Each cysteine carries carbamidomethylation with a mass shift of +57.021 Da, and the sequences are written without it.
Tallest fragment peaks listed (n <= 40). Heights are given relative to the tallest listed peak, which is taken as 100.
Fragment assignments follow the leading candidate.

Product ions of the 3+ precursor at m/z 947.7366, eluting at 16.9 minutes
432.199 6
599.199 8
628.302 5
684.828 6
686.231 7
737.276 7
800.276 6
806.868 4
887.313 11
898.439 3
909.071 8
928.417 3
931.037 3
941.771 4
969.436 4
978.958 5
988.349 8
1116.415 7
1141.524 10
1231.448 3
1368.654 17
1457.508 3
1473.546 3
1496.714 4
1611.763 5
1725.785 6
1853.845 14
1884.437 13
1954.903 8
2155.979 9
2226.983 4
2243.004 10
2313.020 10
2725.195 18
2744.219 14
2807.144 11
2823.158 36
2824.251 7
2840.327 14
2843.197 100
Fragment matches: y3 at 432.199, y4 at 599.199, b11++ at 684.828, y5 at 686.231, y12++ at 737.276, y6 at 800.276, y7 at 887.313, b7 at 898.439, b16-NH3++ at 969.436, y8 at 988.349, y9 at 1116.415, b9 at 1141.524, b11 at 1368.654, y12 at 1473.546, b12 at 1496.714, b13 at 1611.763, b14 at 1725.785, b15 at 1853.845, b16 at 1954.903, b18 at 2155.979, b19 at 2243.004
What it could be:
1) RQLQEDQENNLQDNQTSNSS(ph)PCR (confident, 98%)
Modified residues: phosphorylation on S20 | Molecular formula: C106H174N39O49PS | Calculated mass: 2840.1781 Da | Intensity explained: 38% | Cleavages seen: 12 of 22 | Precursor neutral mass: 2840.188 Da

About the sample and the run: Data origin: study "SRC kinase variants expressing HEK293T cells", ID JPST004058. Sample organism: Homo sapiens. Recorded for this sample: strain: HEK293T; material: cell lysate; extract: TiO2 phosphopeptide enrichment. enzyme=trypsin.